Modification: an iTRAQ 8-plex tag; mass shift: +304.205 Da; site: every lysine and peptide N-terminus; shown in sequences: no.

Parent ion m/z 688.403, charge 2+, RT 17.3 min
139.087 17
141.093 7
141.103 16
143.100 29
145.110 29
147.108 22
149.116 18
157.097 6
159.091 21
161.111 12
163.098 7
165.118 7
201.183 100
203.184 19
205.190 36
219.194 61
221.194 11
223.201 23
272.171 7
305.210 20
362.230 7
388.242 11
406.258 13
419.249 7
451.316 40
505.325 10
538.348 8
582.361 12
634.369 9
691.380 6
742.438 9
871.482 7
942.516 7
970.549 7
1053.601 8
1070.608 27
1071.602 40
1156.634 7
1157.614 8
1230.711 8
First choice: TVEGFSK - 0.99
Elemental formula: C48[13C]14H102N14[15N]2O18
Bond coverage: 6 of 6
Source protein: Protein disulfide-isomerase A4 (A0A3Q1FRL3)
Residues: 618-624
Organism: Acanthochromis polyacanthus
Observed mass: 1374.791 Da
Residues the ladder does not order: none
Ions assigned:
139.087 17 unknown
141.093 7 unknown
141.103 16 unknown
143.100 29 unknown
145.110 29 unknown
147.108 22 unknown
149.116 18 unknown
157.097 6 unknown
159.091 21 unknown
161.111 12 unknown
163.098 7 unknown
165.118 7 unknown
201.183 100 unknown
203.184 19 unknown
205.190 36 unknown
219.194 61 unknown
221.194 11 unknown
223.201 23 unknown
272.171 7 unknown
305.210 20 whole tag
362.230 7 unknown
388.242 11 unknown
406.258 13 b1
419.249 7 unknown
451.316 40 y1
505.325 10 b2
538.348 8 y2
582.361 12 unknown
634.369 9 b3
691.380 6 b4
742.438 9 y4
871.482 7 y5
942.516 7 unknown
970.549 7 y6
1053.601 8 unknown
1070.608 27 unknown
1071.602 40 unknown
1156.634 7 unknown
1157.614 8 unknown
1230.711 8 unknown

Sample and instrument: Organism: Acanthochromis polyacanthus. The sample: material: whole brain; time: juvenile, 5 weeks old; extract: protein, tryptic peptides, SCX fractionated; mixed channels: control and elevated CO2 (short-term, long-term, inter-generational) for sensitive and tolerant parental phenotypes. The proteins underwent trypsin digestion. Data were collected on Q Exactive HF.